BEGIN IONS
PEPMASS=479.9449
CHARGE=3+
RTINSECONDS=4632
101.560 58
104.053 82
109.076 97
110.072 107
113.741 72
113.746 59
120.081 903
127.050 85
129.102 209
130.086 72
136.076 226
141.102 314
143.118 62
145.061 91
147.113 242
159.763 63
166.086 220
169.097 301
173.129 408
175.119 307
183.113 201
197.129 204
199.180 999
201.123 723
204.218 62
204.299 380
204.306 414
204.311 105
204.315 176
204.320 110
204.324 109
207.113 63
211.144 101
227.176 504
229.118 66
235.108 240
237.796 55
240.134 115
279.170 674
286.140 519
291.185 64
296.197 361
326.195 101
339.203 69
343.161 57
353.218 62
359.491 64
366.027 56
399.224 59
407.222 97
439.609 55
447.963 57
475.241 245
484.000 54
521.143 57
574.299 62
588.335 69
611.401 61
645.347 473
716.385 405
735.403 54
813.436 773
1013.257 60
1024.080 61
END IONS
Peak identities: {"y1": 175.119, "y3": 475.241, "y5": 645.347, "y6": 716.385, "y7": 813.436, "y7 2+": 407.222, "b3": 286.140, "b4": 399.224, "a2": 145.061, "internal LPAG": 339.203, "immonium H": 110.072, "immonium Y": 136.076}
Suggested sequence: GDLIILPAGIYHR
Conf.: confident
Calculated mass: 1436.8140 Da
Backbone bonds with an ion: 7 of 12
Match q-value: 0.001
Measured neutral mass: 1436.813 Da
Stretches of unproven order: G1-L3, G9-I10, Y11-H12

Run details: The proteins were cleaved with trypsin. Instrument | Q Exactive.